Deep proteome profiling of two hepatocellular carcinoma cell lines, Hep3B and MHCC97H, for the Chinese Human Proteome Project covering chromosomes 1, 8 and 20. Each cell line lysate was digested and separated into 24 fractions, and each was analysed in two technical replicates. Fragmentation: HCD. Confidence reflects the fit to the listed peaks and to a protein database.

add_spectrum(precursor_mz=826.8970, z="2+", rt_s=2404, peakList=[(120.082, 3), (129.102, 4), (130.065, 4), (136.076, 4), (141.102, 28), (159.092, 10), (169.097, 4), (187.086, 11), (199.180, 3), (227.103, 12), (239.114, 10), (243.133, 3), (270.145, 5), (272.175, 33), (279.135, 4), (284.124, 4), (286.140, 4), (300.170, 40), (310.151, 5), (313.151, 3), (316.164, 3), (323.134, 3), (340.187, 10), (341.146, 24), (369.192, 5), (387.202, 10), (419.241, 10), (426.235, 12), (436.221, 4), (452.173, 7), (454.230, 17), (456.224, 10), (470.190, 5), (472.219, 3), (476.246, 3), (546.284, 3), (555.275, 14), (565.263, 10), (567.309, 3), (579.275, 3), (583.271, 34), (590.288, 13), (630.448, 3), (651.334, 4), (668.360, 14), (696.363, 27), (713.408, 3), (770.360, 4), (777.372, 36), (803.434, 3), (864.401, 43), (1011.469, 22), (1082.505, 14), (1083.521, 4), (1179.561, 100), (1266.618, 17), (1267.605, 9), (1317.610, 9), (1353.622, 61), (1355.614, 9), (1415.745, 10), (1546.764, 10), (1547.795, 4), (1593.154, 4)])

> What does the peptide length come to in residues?
A total of 14 residues.

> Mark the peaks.
419.241 y3 +PFR, 579.275 y4 +C(cam), 777.372 y6 +PT, 864.401 y7 +S, 1011.469 y8 +F, 1082.505 y9 +A, 1179.561 y10 +P, 590.288 y10++, 1353.622 y12 +SS, 770.360 y13++ +W, 300.170 b2 +LW, 387.202 b3 +S, 369.192 b3-H2O, 456.224 b4-H2O, 272.175 a2, 141.102 int PA-CO, 169.097 int PA, 286.140 int SPT, 316.164 int PAF, 120.082 immonium F, 159.092 immonium W

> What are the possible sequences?
LWSSPAFSPTC(cam)PFR 0.99

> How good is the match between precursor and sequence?
The error is -1.4 ppm, given a calculated m/z of 826.8981.

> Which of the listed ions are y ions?
y3, y4, y6, y7, y8, y9, y10, y12 and y13.

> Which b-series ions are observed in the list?
b2 and b3.